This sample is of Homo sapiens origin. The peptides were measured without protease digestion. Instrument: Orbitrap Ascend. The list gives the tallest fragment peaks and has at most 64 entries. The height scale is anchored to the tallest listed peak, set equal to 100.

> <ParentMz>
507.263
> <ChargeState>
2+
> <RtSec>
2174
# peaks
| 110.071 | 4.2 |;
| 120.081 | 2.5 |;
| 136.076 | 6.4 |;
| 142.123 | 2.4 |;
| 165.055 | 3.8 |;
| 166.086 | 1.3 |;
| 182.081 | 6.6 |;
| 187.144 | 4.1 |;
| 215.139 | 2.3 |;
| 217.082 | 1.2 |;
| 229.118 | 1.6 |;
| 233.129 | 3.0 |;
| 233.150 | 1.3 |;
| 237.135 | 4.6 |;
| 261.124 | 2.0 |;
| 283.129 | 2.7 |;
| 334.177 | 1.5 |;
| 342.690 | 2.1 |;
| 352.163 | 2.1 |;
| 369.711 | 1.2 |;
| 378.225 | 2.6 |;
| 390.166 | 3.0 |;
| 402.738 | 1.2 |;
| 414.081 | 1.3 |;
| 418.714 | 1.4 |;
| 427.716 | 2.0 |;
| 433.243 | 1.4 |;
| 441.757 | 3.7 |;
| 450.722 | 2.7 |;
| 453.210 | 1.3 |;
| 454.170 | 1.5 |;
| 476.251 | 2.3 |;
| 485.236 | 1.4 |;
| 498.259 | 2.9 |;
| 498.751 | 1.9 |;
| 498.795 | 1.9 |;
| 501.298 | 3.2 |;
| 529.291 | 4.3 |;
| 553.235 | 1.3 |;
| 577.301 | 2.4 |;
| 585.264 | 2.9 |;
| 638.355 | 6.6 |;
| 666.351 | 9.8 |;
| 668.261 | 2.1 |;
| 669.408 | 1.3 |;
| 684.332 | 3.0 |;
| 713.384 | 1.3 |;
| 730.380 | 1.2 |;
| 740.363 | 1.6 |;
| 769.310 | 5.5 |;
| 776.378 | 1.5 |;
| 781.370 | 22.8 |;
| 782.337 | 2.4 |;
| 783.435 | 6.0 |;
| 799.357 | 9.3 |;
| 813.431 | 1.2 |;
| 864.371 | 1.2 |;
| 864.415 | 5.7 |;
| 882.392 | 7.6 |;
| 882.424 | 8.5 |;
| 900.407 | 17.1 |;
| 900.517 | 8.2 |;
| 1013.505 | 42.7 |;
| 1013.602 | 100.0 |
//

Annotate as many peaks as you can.
233.150 -> y2 | 485.236 -> y4 | 529.291 -> b4 | 666.351 -> b5 | 781.370 -> b6 | 882.424 -> b7 | 215.139 -> y2-H2O | 864.415 -> b7-H2O | 501.298 -> a4 | 638.355 -> a5 | 498.259 -> parent-H2O++ | 498.751 -> parent-NH3++ | 110.071 -> immonium H

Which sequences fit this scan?
MRQIHDTL - fairly confident, 95%

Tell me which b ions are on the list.
b4, b5, b6 and b7.

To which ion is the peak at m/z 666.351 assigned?
The signal at m/z 666.351 corresponds to b5, namely the first 5 residues (MRQIH), charge 1+.

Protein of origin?
Unconventional myosin-VIIb (MYO7B, Q6PIF6), residues 1041 to 1048.